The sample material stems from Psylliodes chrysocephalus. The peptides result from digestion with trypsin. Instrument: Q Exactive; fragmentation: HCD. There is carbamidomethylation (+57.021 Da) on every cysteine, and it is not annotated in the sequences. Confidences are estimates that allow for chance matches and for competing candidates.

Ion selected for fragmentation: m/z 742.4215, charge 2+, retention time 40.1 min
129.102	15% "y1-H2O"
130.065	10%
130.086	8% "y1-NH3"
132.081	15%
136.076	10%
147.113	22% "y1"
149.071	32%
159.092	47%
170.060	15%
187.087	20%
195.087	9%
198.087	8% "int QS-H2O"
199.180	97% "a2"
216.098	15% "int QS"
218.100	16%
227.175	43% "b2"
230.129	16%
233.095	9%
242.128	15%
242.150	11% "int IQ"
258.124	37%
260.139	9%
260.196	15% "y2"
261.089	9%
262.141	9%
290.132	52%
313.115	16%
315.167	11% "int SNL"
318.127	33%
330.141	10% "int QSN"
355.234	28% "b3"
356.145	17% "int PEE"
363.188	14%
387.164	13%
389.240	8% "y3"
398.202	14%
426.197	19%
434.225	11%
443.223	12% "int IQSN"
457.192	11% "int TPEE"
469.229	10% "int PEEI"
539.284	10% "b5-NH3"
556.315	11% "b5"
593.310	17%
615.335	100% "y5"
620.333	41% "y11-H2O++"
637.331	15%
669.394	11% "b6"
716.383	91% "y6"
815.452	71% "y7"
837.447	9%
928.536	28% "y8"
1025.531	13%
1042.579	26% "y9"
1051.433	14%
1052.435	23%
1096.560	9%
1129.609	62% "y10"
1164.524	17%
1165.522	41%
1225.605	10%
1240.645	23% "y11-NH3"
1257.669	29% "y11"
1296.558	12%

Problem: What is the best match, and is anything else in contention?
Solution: IIQSNLVTPEEIK
Posterior probability: 99%
Probably co-isolated: AWEASTSIGFTNAK/2 at m/z 741.86, with b2 258.12, b3 387.16, y6 637.33, y8 837.45, y10 1025.53, y11 1096.56, y12 1225.61